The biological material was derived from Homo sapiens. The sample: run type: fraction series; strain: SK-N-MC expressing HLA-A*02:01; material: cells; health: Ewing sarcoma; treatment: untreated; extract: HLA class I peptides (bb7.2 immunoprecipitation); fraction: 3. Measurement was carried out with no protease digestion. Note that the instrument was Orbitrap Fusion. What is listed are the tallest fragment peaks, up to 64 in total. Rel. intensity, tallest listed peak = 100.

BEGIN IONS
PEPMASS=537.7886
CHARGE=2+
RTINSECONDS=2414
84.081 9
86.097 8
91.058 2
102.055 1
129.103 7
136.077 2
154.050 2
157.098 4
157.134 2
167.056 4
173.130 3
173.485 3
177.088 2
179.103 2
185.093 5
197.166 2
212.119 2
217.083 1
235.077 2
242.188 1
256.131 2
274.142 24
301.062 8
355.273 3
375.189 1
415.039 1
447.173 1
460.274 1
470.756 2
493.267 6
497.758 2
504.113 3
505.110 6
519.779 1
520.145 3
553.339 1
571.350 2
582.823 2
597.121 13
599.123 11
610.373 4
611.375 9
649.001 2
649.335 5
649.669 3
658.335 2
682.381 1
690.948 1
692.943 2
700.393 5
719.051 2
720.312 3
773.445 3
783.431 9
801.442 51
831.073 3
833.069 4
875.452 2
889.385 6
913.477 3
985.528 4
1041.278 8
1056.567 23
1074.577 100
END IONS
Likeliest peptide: KLLSEETPSA
Confidence: 0.99
Chemical formula: C46H79N11O18 | Calculated mass: 1073.5605 Da | Error: +2.0 ppm | Matched intensity: 58% | Bond coverage: 7 of 9 | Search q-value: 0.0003 | Order not fixed by the main ion series: K1-L2, S4-E5
Identified fragments: y2 = 177.088, y3 = 274.142, y4 = 375.189, y7 = 720.312, b2 = 242.188, b3 = 355.273, b5 = 571.350, b6 = 700.393, b7 = 801.442, b9 = 985.528, b9++ = 493.267, y3-H2O = 256.131, b5-H2O = 553.339, b6-H2O = 682.381, b7-H2O = 783.431, a7 = 773.445, p = 1074.577, internal-SEET = 447.173, imm(K-NH3) = 84.081, imm(L/I) = 86.097, imm(E) = 102.055